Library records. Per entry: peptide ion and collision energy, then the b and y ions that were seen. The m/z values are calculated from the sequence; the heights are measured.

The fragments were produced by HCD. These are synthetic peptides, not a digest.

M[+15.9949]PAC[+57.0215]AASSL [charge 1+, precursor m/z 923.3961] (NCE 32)
219.134|16 "y2",
245.095|91 "b2",
316.133|100 "b3",
476.163|56 "b4",
547.200|65 "b5",
608.271|22 "y6",
618.237|66 "b6",
705.269|23 "b7",
776.361|27 "y8"

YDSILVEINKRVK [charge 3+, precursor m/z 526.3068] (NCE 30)
147.113|9 "y1",
246.181|2 "y2",
279.098|28 "b2",
366.130|7 "b3",
379.256|2 "y6(2+)",
402.282|4 "y3",
443.777|7 "y7(2+)",
493.311|19 "y8(2+)",
530.377|2 "y4",
549.853|50 "y9(2+)",
606.395|16 "y10(2+)",
644.420|8 "y5",
649.911|100 "y11(2+)",
707.425|74 "y12(2+)",
757.504|7 "y6",
886.547|16 "y7",
985.615|10 "y8",
1098.699|4 "y9"

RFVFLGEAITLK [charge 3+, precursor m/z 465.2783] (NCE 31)
147.113|7 "y1",
260.197|8 "y2",
304.177|3 "b2",
361.245|22 "y3",
403.245|35 "b3",
474.329|11 "y4",
545.366|27 "y5",
550.314|100 "b4",
663.398|11 "b5",
674.408|9 "y6",
720.419|11 "b6",
731.430|43 "y7",
844.514|4 "y8",
849.462|5 "b7",
920.499|1 "b8"

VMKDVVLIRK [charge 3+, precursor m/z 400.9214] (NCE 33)
147.113|39 "y1",
208.653|1 "y3(2+)",
231.116|4 "b2",
265.195|6 "y4(2+)",
303.214|11 "y2",
314.729|2 "y5(2+)",
359.211|4 "b3",
416.298|49 "y3",
421.777|4 "y7(2+)",
474.238|28 "b4",
485.824|16 "y8(2+)",
529.382|100 "y4",
551.344|7 "y9(2+)",
573.307|25 "b5",
628.450|39 "y5",
672.375|10 "b6",
727.519|25 "y6",
842.546|57 "y7",
970.641|4 "y8"

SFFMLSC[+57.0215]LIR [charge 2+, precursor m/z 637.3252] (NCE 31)
175.119|14 "y1",
235.108|55 "b2",
288.203|8 "y2",
381.221|2 "y6(2+)",
382.176|44 "b3",
401.287|5 "y3",
513.217|5 "b4",
520.275|4 "y8(2+)",
561.318|15 "y4",
626.301|2 "b5",
648.350|84 "y5",
761.434|100 "y6",
892.474|76 "y7",
1039.543|80 "y8"